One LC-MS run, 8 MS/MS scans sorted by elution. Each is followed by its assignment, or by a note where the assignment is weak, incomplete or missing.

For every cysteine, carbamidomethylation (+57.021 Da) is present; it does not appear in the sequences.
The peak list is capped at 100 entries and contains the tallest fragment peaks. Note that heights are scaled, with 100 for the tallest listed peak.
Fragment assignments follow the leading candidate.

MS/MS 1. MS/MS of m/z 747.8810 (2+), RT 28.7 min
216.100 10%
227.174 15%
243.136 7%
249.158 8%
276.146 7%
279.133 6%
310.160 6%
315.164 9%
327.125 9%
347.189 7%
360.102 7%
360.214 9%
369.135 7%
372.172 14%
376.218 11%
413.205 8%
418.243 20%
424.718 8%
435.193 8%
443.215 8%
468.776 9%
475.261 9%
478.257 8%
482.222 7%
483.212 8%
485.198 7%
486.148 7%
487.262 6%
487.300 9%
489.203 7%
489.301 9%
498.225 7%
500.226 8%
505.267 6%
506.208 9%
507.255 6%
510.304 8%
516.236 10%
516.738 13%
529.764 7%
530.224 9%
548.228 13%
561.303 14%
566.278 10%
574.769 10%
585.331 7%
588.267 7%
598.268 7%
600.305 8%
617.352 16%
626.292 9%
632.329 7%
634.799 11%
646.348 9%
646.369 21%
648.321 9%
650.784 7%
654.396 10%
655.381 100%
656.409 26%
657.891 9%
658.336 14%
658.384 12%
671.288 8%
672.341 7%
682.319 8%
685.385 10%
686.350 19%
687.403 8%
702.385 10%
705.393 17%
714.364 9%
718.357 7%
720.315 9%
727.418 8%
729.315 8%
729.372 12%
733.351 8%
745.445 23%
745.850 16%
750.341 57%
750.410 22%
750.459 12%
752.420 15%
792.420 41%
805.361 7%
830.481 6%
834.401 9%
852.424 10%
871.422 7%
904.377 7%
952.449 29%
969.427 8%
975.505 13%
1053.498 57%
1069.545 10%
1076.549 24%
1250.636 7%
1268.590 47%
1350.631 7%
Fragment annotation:
418.243 → y4
705.393 → y7 +SSI
792.420 → y8 +S
952.449 → y9 +C
1053.498 → y10 +T
1268.590 → y12 +SQ
634.799 → y12++
227.174 → b2 +IL
Rank 1: ILSQTCSSSIGSVR 90%
Molecular formula: C60H107N19O23S
Intensity explained: 19%

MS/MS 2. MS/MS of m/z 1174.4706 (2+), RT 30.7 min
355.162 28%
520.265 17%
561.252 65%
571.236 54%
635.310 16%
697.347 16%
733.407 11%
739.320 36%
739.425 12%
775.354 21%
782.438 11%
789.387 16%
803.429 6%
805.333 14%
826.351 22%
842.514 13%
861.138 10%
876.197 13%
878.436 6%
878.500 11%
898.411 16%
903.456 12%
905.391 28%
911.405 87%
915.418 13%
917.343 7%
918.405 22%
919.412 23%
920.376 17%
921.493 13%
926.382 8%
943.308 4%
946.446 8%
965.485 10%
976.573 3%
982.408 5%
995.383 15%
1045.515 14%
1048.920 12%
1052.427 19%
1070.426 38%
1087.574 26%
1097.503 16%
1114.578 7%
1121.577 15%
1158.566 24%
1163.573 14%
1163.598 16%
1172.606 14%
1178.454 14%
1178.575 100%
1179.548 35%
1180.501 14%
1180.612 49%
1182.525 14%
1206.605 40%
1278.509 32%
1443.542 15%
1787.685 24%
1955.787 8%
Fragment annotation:
561.252 → y6
905.391 → y9 +TEN
1278.509 → y12 +PM[Oxidation]E
571.236 → b5
739.320 → b7 +PA
826.351 → b8 +S
1070.426 → b10 +DE
1443.542 → b13 +PM[Oxidation]E
1787.685 → b16 +TEN
1955.787 → b18 +PA
1052.427 → b10-H2O
355.162 → int PEQ
Rank 1: SEPEQPASDEPM[Oxidation]ETENPAEGST 90%
Molecular formula: C93H142N24O45S
Intensity explained: 30%

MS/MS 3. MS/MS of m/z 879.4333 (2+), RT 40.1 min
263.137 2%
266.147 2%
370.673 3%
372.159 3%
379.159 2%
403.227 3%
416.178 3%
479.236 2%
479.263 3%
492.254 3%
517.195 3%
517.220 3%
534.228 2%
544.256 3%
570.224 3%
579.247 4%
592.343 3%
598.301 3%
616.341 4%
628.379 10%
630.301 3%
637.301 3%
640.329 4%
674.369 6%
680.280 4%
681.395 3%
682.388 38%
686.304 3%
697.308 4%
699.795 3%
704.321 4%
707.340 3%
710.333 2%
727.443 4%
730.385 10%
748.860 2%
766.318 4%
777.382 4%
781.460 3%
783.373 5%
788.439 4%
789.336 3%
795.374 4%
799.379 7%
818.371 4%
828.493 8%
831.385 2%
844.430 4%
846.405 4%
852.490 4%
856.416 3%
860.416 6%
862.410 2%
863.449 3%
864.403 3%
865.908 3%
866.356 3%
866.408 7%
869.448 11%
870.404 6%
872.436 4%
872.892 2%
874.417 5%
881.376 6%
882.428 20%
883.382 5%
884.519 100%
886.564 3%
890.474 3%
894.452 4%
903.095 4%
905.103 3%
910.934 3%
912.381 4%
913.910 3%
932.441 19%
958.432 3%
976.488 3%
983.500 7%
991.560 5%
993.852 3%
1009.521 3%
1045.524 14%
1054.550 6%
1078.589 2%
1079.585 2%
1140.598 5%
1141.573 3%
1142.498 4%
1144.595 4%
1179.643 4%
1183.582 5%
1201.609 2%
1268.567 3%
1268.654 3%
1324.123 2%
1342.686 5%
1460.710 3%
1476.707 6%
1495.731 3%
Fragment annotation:
628.379 → y6
727.443 → y7 +V
828.493 → y8 +T
991.560 → y9 +Y
1078.589 → y10 +S
1179.643 → y11 +T
1342.686 → y12 +Y
416.178 → b4
579.247 → b5 +Y
680.280 → b6 +T
912.381 → b8-H2O
1079.585 → y10 13C
Rank 1: ANTEYTSYTVGSPVIR 90%
Molecular formula: C77H120N20O27
Intensity explained: 10%

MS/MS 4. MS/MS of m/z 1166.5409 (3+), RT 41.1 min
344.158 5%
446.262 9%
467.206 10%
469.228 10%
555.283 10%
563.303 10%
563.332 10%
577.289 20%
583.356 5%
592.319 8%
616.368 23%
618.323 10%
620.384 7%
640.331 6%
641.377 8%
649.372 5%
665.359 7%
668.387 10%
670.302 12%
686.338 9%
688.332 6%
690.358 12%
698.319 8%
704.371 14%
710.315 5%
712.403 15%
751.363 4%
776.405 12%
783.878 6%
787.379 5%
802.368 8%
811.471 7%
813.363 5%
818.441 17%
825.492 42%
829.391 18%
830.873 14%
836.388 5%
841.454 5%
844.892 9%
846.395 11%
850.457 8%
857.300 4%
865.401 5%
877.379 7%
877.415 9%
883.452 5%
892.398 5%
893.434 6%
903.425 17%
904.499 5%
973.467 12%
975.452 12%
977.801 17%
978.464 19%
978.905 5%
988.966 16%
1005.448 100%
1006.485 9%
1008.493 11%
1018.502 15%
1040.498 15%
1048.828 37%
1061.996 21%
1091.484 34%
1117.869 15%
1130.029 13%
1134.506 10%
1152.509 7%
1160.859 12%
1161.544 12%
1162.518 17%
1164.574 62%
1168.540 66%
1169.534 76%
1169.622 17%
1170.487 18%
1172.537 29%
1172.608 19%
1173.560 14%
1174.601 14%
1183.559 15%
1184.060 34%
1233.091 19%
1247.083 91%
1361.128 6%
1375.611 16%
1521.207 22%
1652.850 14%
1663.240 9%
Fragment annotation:
577.289 → y5
1005.448 → y9
1375.611 → y12 +ELQ
688.332 → y12++
802.368 → y14++ +DI
555.283 → b5
883.452 → b8 +QVT
1061.996 → b20++
1247.083 → b23++ +ELQ
1160.859 → prec-NH3+++
Rank 1: VETQPQVTHSEASEGVQSDIELQPESDLSSDR 60%

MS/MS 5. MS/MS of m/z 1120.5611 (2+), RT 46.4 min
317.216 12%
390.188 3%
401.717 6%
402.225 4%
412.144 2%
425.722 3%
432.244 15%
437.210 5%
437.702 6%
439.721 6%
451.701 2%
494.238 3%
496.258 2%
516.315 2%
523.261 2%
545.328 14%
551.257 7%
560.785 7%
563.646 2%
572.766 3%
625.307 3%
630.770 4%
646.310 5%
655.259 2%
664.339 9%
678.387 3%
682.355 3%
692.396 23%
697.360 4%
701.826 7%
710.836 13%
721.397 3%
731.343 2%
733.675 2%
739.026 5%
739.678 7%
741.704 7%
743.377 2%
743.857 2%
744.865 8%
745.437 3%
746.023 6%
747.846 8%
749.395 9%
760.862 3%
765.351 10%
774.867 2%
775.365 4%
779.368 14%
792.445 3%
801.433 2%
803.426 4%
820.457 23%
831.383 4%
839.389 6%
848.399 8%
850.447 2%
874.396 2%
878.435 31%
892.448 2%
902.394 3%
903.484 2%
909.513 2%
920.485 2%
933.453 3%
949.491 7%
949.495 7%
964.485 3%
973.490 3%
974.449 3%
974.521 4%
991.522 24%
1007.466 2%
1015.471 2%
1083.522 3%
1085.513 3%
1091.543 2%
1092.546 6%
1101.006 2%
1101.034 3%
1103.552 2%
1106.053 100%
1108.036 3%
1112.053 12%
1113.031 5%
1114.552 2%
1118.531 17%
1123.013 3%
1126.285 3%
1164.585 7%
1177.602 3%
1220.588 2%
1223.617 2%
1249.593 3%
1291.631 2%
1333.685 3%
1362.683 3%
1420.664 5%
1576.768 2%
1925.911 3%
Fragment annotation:
437.210 → y3 +FDR
779.368 → y7
892.448 → y8 +L
991.522 → y9 +V
496.258 → y9++
1177.602 → y10 +W
1333.685 → y11 +R
1249.593 → b10
625.307 → b10++
1083.522 → y18-NH3++
523.261 → b9-H2O++
1112.053 → prec-NH3++
Rank 1: GMEILEFSRWVLSASPFDR 90%
Molecular formula: C102H154N26O29S
Intensity explained: 12%

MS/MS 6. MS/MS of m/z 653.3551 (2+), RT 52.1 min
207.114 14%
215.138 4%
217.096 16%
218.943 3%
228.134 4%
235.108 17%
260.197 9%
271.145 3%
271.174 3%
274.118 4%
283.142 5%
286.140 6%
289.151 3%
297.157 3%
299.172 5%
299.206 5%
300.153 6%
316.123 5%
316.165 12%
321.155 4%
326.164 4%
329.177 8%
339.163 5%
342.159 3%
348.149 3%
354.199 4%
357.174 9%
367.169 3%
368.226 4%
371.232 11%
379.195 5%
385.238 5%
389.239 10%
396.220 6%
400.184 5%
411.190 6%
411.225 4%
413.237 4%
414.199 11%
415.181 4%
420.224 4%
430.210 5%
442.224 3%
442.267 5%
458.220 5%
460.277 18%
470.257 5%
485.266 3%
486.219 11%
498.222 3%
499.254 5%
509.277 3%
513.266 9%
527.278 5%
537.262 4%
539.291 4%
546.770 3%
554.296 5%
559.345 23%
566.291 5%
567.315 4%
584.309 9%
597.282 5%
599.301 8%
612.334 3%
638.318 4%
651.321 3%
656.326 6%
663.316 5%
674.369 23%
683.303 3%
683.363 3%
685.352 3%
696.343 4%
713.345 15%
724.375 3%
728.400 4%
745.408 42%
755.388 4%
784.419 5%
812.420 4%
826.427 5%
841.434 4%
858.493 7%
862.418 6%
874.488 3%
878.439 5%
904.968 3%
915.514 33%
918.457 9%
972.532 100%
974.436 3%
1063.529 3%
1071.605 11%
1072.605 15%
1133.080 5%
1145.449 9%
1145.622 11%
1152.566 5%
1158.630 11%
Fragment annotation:
260.197 → y2 +IK
389.239 → y3 +E
460.277 → y4 +A
559.345 → y5 +V
674.369 → y6 +D
745.408 → y7 +A
858.493 → y8 +L
915.514 → y9 +G
972.532 → y10 +G
1071.605 → y11 +V
1158.630 → y12 +S
235.108 → b2 +FS
371.232 → y3-H2O
442.267 → y4-H2O
329.177 → y6-NH3++
217.096 → b2-H2O
316.165 → b3-H2O
430.210 → b5-H2O
207.114 → a2
228.134 → int GGL
286.140 → int ADV
299.172 → int GGLA
300.153 → int LAD
357.174 → int GLAD
413.237 → int VAEI
415.181 → int DVAE
Rank 1: FSVGGLADVAEIK 99%
Molecular formula: C59H96N14O19
Intensity explained: 53%

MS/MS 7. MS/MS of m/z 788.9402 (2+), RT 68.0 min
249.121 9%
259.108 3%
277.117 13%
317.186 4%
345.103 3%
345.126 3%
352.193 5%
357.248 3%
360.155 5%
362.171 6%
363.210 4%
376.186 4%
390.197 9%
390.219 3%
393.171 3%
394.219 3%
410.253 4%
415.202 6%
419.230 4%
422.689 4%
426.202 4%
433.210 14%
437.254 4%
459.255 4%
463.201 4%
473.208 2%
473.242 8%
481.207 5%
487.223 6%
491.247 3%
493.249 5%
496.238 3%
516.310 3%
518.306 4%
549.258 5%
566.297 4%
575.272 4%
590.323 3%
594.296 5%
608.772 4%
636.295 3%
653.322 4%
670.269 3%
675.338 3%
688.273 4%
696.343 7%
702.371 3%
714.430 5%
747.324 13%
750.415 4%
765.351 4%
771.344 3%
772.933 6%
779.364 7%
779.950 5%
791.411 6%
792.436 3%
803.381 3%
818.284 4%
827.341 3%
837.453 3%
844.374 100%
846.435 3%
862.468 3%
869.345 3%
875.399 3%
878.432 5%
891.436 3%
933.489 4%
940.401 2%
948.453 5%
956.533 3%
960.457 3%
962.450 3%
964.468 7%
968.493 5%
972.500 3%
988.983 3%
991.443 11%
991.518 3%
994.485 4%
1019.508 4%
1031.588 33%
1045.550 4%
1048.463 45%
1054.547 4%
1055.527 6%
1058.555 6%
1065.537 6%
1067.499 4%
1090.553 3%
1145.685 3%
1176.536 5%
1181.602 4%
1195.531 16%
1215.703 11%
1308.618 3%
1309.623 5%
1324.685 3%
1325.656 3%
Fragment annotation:
750.415 → y6
1031.588 → y9 +PLA
1215.703 → y11 +AI
362.171 → b3 +M[Oxidation]TL
433.210 → b4 +A
459.255 → y8-NH3++
415.202 → b4-H2O
Rank 1: M[Oxidation]TLAIPLADILAYR 90%
Molecular formula: C72H121N17O20S
Intensity explained: 12%

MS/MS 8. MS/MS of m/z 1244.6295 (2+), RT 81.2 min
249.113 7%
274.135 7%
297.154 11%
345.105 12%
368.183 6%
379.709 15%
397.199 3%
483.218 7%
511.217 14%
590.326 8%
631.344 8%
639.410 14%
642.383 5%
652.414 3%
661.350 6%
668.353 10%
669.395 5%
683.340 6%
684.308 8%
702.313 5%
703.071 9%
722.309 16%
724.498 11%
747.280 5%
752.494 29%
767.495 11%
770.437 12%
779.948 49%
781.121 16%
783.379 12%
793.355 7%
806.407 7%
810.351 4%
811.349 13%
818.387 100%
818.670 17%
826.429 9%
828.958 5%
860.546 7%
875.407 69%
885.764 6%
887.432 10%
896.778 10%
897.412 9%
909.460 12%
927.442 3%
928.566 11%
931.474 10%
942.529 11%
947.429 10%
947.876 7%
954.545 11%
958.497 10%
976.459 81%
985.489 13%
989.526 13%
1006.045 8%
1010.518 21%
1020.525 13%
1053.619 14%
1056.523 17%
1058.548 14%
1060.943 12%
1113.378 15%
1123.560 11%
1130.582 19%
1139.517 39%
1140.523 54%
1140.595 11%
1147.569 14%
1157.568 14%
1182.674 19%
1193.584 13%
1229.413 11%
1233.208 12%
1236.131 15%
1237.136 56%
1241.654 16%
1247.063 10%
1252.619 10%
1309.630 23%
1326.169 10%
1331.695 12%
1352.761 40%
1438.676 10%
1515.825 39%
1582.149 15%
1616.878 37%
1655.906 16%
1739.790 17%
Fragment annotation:
668.353 → y5
897.412 → y7 +DN
1010.518 → y8 +L
1157.568 → y9 +F
989.526 → y17++
511.217 → b4
722.309 → b6 +PN
793.355 → b7 +A
1147.569 → b10 +LQI
1331.695 → b12 +AL
1140.523 → y9-NH3
1252.619 → y10-H2O
1236.131 → prec-NH3++
Rank 1: FAEYPNALQIALFLDNMQYVK 90%
Molecular formula: C117H174N26O32S
Intensity explained: 14%

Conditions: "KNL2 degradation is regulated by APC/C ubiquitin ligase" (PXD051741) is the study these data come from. organism=Arabidopsis thaliana. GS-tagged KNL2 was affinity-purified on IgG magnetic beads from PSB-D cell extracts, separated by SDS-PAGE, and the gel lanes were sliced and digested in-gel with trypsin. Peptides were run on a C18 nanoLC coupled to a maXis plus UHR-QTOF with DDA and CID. Recorded for this sample: extract: IgG bead affinity purification, in-gel tryptic digest. The protease here was trypsin. Mass spectrometer: maXis.